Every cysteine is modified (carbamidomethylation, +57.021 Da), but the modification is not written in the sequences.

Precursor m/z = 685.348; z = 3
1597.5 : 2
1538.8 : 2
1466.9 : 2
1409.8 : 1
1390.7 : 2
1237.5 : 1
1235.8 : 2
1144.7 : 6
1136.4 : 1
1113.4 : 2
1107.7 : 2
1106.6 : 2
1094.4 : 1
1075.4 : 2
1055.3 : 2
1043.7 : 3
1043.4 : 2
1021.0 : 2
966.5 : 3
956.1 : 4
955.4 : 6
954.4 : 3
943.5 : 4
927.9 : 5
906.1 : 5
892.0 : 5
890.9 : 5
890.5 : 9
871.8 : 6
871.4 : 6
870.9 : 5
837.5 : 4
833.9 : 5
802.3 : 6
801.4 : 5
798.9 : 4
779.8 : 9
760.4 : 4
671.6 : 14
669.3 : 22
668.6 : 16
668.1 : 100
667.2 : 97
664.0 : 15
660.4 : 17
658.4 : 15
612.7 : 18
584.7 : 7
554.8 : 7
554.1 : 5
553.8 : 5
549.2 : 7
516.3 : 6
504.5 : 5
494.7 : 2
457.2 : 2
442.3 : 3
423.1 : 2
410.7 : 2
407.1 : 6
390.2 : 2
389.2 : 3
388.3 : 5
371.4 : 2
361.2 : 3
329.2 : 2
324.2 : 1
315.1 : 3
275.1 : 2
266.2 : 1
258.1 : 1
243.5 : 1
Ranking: {"SLLQMQELYETAMQLQK": "very high, 99%"}
Modified residues: none; Chemical formula: C89H148N22O29S2; Theoretical neutral mass: 2053.0224 Da; Intensity explained: 16%; Cleavages seen: 9 of 16; Residues whose order the peaks leave open: S1-L3, M5-E7, E10-M13
Labelled peaks: y3 388.3; b4 442.3; y4 516.3; b9++ 553.8; y10++ 612.7; y11-H2O++ or b11++ 668.6; y7-H2O 801.4; b14++ 833.9; y14++ 870.9; b15++ 890.5; b8 943.5; b16++ 954.4; b9 1106.6; b13 1538.8

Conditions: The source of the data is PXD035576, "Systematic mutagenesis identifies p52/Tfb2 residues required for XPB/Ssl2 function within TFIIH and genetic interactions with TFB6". The sample was prepared from Saccharomyces cerevisiae. Recorded for this sample: material: Rad3-protein A immunoprecipitate (TFIIH) from whole-cell extract; medium: CSM minus leucine; extract: IgG pull-down, TEV elution, trypsin digest. Protease used: trypsin. Measured on Orbitrap Eclipse. MS2 resolution: low (0.5 m/z tolerance).